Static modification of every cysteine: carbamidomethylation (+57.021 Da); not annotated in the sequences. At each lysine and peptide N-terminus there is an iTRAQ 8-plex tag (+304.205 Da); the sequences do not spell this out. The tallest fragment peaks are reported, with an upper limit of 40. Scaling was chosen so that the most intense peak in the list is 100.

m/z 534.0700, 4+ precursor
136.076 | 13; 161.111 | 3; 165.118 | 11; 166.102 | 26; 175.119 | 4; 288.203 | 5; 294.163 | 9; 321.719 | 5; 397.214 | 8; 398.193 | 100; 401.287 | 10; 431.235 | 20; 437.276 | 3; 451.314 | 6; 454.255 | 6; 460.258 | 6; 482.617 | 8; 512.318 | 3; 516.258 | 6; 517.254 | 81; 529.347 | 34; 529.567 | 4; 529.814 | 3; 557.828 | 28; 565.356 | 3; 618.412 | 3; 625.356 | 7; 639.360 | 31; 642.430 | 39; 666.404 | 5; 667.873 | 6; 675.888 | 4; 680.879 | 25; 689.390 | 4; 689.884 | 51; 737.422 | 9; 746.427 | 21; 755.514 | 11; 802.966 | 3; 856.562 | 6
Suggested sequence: TTRPLPSGYTILQLLR
ID confidence: firm
Modifications: only the fixed ones; Elemental formula: C90[13C]7H165N26[15N]O26; Calculated monoisotopic mass: 2132.2624 Da; Mass error: -5.4 ppm; Residues the ladder does not order: T1-L5, P6-G8
Peak assignments:
| m/z | ion |
|---|---|
| 136.08 | imm. Y |
| 175.12 | y(1) |
| 288.20 | y(2) |
| 321.72 | y(5)++ |
| 401.29 | y(3) |
| 437.28 | b(5)++ |
| 512.32 | y(4)-NH3 |
| 529.35 | y(4) |
| 529.57 | prec-H2O++++ |
| 529.81 | prec-NH3++++ |
| 557.83 | b(8)++ |
| 639.36 | b(9)++ |
| 642.43 | y(5) |
| 680.88 | b(10)-H2O++ |
| 689.88 | b(10)++ |
| 737.42 | b(11)-H2O++ |
| 746.43 | b(11)++ |
| 755.51 | y(6) |
| 802.97 | b(12)++ |
| 856.56 | y(7) |

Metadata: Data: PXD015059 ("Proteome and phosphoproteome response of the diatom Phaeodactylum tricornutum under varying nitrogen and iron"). Source species: Phaeodactylum tricornutum. Conditions of this sample: material: cells. Enzyme used for proteolysis: trypsin. Data acquired on LTQ Orbitrap Velos.